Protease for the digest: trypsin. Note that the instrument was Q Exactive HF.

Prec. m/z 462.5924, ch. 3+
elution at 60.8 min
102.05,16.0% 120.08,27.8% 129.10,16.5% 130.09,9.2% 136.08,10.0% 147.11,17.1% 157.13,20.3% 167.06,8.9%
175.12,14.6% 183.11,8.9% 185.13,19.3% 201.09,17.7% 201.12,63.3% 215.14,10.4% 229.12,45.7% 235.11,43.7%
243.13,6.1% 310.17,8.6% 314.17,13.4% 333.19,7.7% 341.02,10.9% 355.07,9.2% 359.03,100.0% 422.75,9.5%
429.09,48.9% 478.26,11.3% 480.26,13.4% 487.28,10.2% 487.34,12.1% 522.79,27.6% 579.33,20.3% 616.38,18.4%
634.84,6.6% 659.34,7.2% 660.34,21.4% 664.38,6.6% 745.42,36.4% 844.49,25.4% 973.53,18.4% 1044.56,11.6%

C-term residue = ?
Arginine (R)

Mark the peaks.
- y1 +R, 175.12
- y4 +ALK, 487.34
- y5 +E, 616.38
- y6 +E, 745.42
- y7 +V, 844.49
- y7^2, 422.75
- y8 +E, 973.53
- y9 +A, 1044.56
- y9^2, 522.79
- y10^2 +L, 579.33
- b2 +VE, 229.12
- y8-H2O^2, 478.26
- y11-H2O^2, 634.84
- a2, 201.12
- internal LA-CO, 157.13
- internal LA, 185.13
- internal AE, 201.09
- internal EL-CO, 215.14
- internal EL, 243.13
- internal ELA, 314.17
- imm. E, 102.05

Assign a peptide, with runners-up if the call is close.
VELAEVEEALKR
P(correct): 99%

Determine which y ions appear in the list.
y1, y4, y5, y6, y7, y8, y9 and y10.